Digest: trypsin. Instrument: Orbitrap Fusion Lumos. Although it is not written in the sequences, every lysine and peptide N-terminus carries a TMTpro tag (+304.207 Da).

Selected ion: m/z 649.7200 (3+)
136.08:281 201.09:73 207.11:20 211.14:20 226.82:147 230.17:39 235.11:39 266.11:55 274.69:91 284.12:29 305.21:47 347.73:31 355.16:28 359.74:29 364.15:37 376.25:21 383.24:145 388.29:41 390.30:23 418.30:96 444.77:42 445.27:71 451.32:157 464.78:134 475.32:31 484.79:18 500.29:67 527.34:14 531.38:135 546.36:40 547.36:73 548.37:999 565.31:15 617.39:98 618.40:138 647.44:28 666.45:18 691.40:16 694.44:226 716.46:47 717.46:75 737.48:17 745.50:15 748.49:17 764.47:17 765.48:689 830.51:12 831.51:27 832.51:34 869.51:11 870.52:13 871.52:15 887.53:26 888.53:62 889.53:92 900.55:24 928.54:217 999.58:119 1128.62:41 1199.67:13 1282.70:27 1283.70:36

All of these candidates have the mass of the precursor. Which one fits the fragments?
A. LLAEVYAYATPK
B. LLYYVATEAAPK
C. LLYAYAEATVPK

Pick C, LLYAYAEATVPK. Count of matched b and y ions: 5 for A, 6 for B and 13 for C.

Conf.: very high, 99%
Marked peaks:
548.37: y2
765.48: b4
136.08: Y immonium
694.44: b3
928.54: b5
451.32: y1
531.38: b2
999.58: b6
418.30: b1
274.69: y2^2+
201.09: AE internal
305.21: cleaved tag
1128.62: b7
235.11: YA internal
364.15: YAE internal
1283.70: b9-H2O 13C
647.44: y3
1282.70: b9-H2O
900.55: a5
390.30: a1
207.11: YA-CO internal
666.45: a3
737.48: a4
748.49: y4
1199.67: b8